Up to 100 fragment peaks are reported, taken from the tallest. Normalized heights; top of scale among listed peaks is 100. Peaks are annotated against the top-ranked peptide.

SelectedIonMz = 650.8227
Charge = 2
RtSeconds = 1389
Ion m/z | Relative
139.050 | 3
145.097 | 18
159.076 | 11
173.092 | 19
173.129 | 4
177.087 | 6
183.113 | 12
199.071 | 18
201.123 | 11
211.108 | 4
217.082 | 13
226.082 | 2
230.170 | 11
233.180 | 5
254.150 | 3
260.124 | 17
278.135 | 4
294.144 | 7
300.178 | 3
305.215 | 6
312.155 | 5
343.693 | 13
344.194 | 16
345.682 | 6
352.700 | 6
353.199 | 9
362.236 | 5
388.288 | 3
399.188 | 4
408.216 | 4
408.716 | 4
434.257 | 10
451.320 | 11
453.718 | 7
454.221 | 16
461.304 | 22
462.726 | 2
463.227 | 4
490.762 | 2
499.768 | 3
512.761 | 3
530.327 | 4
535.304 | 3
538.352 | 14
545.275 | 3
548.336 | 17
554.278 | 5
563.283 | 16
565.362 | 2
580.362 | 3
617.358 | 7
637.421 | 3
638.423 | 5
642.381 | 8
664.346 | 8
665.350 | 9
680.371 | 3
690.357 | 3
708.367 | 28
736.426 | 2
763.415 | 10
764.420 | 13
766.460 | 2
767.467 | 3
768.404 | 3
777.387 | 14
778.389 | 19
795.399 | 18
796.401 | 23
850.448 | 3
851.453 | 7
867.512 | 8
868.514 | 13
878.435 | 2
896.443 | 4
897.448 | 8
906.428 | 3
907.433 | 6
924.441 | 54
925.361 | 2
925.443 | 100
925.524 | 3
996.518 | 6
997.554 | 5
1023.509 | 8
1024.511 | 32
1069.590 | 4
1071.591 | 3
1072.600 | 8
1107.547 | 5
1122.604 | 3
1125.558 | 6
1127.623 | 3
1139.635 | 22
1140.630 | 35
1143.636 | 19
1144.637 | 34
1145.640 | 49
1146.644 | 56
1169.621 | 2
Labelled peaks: 177.087 [y2 +AS], 278.135 [y3 +T], 362.236 [b1 +(tmtpro)-G], 461.304 [b2 +V], 548.336 [b3 +S], 708.367 [b4 +C(cam)], 795.399 [b5 +S], 924.441 [b6 +E], 1023.509 [b7 +V], 159.076 [y2-H2O], 260.124 [y3-H2O], 530.327 [b3-H2O], 690.357 [b4-H2O], 777.387 [b5-H2O], 906.428 [b6-H2O], 680.371 [a4], 896.443 [a6], 305.215 [intact tag]
Peptide call: (tmtpro)-GVSC(cam)SEVTAS
ID confidence: 99%
Modifications: a TMTpro tag on the N-terminus and carbamidomethylation on C4
Elemental formula: C46[13C]7H90N12[15N]2O21S
Theoretical neutral mass: 1299.6301 Da
Precursor mass error: +0.6 ppm
Explained intensity: 21%
Bond coverage: 8 of 9
Protein: Beta-adducin (Add2, Q9QYB8)
Observed mass: 1299.631 Da
Order not fixed by the main ion series: A9-S10

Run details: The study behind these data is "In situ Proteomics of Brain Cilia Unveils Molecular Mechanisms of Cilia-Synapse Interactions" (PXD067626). Sample organism: Mus musculus. Sample details: extract: streptavidin-enriched biotinylated proteins; fraction: fraction 1. The digestion used trypsin. The spectra were recorded with HCD fragmentation.